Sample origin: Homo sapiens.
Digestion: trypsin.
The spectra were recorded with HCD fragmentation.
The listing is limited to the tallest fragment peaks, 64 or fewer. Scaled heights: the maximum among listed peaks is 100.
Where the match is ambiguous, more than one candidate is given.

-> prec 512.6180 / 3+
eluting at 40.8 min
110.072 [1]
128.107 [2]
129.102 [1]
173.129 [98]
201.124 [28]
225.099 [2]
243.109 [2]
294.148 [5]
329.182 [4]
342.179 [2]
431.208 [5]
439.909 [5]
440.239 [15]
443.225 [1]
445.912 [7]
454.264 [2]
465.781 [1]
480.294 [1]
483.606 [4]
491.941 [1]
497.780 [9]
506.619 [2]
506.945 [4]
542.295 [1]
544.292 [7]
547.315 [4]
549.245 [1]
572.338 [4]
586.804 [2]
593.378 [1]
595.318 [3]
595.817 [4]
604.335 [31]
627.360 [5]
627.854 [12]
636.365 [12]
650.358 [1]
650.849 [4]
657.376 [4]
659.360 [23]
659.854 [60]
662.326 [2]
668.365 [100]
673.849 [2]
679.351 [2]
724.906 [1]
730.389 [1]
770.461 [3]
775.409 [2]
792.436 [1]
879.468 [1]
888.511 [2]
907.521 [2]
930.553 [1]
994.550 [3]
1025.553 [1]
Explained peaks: y2 at 294.148; y3 at 431.208; y4 at 544.292; y5 at 657.376; y6 at 770.461; y7 at 907.521; y7^2+ at 454.264; y8 at 994.550; y8^2+ at 497.780; y9^2+ at 547.315; y10^2+ at 604.335; y11^2+ at 668.365; y11^3+ at 445.912; y12^2+ at 724.906; y12^3+ at 483.606; b2 at 201.124; b3 at 329.182; b4 at 443.225; b5 at 542.295; b8 at 879.468; b8^2+ at 440.239; y1-18 at 129.102; y4-64 at 480.294; y5-64 at 593.378; y8-64 at 930.553; y8-64^2+ at 465.781; y10-64^2+ at 572.338; y10-17^2+ at 595.817; y11-64^2+ at 636.365; y11-18^2+ at 659.360; y11-17^2+ at 659.854; a2 at 173.129; p-18^3+ at 506.619; p-17^3+ at 506.945; internal SH at 225.099; internal QN at 243.109; internal QNV at 342.179; immonium H at 110.072
Candidate: SIQNVSHLILHM(ox)K, 99%
PTMs: oxidation on M12
Formula: C67H114N20O19S
Mass error: +2.1 ppm
Bond coverage: 11 of 12
Protein match: Toll-like receptor 2 (TLR2, O60603)
Taxon: Homo sapiens
Order not shown by the fragments: M12-K13